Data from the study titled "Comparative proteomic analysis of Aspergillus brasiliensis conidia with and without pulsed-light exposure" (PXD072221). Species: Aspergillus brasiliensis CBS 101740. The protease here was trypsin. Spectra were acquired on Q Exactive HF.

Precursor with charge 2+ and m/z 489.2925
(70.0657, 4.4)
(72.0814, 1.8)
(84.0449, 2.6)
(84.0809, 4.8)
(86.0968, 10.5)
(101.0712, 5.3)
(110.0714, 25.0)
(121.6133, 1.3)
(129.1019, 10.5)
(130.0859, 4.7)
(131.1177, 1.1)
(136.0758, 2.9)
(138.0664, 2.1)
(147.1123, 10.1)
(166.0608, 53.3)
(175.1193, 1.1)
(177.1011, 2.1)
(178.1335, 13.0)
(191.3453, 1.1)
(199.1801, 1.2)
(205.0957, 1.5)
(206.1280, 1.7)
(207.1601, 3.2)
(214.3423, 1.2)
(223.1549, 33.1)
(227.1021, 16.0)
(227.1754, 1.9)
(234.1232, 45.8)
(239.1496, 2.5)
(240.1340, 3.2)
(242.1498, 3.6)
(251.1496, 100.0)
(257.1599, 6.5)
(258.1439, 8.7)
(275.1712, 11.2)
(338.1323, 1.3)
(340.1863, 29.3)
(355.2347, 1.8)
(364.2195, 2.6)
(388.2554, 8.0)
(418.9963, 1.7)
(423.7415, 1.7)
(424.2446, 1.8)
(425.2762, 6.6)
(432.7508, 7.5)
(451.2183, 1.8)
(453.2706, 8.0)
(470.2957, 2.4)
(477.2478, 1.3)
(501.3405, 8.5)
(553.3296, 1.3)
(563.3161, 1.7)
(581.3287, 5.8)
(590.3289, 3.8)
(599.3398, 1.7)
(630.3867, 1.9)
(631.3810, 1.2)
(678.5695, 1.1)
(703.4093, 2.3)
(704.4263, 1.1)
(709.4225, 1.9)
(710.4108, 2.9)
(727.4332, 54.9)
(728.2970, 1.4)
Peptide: LHPELLQK
Match probability: 0.99
Molecular formula: C45H76N12O12
Calculated mass: 976.5706 Da
Backbone bonds with an ion: 7 of 7
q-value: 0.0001
Measured neutral mass: 976.570 Da
Residues the ladder does not order: none
What each peak is: P immonium = 70.0657; E-H2O immonium = 84.0449; K-NH3 immonium = 84.0809; L/I immonium = 86.0968; Q immonium = 101.0712; H immonium = 110.0714; y(1)-H2O = 129.1019; y(1)-NH3 = 130.0859; y(1) = 147.1123; internal-LL-CO = 199.1801; a(2) = 223.1549; internal-PE = 227.1021; internal-LL = 227.1754; internal-LQ = 242.1498; b(2) = 251.1496; y(2)-H2O = 257.1599; y(2)-NH3 = 258.1439; y(2) = 275.1712; internal-PEL = 340.1863; internal-LLQ = 355.2347; y(6)^2 = 364.2195; y(3) = 388.2554; y(7)-H2O^2 = 423.7415; y(7)-H2O^2 13C = 424.2446; y(7)^2 = 432.7508; internal-PELL = 453.2706; b(4) = 477.2478; y(4) = 501.3405; internal-PELLQ = 581.3287; b(5) = 590.3289; y(5) = 630.3867; b(6) = 703.4093; y(6)-H2O = 709.4225; y(6)-NH3 = 710.4108; y(6) = 727.4332